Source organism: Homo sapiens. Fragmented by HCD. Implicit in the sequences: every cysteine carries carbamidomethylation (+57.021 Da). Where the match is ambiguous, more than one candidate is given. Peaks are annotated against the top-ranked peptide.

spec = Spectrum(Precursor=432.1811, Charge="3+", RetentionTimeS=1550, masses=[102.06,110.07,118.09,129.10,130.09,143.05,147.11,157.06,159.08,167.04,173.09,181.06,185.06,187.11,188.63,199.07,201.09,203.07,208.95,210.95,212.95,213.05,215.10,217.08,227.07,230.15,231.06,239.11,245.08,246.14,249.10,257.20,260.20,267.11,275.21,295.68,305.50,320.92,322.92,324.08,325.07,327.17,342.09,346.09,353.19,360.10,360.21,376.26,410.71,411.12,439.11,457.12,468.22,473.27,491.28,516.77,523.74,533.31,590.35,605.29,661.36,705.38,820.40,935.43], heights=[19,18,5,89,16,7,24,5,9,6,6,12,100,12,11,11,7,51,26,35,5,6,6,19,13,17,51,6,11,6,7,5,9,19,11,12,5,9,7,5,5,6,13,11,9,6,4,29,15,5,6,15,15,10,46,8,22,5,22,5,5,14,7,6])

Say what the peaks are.
y1+ +K 147.11, y2+ +K 275.21, y3+ +T 376.26, y3++ 188.63, y4+ +D 491.28, y4++ 246.14, y5+ +V 590.35, y5++ 295.68, y6+ +D 705.38, y6++ 353.19, y7+ +D 820.40, y7++ 410.71, y8+ +D 935.43, y8++ 468.22, b2+ +DD 231.06, b3+ +E 360.10, y1-H2O+ 129.10, y1-NH3+ 130.09, y2-H2O+ 257.20, y4-H2O+ 473.27, y9-H2O++ 523.74, b2-H2O+ 213.05, b3-H2O+ 342.09, b4-H2O+ 457.12, a2+ 203.07, int. DV-CO 187.11, int. DT-H2O 199.07, int. DV 215.10, int. DT 217.08, int. DE-H2O 227.07, int. TK 230.15, int. DE 245.08, int. DDD 346.09, imm. E 102.06

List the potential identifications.
DDEDDDVDTKK
Probability correct: 99%
Alternatives: none

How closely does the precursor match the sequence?
Error +0.5 ppm vs. calculated m/z 432.1809.

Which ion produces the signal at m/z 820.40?
The ion at m/z 820.40 is y7+, corresponding to the last 7 residues (DDVDTKK), charge 1+.

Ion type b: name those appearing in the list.
b2 and b3.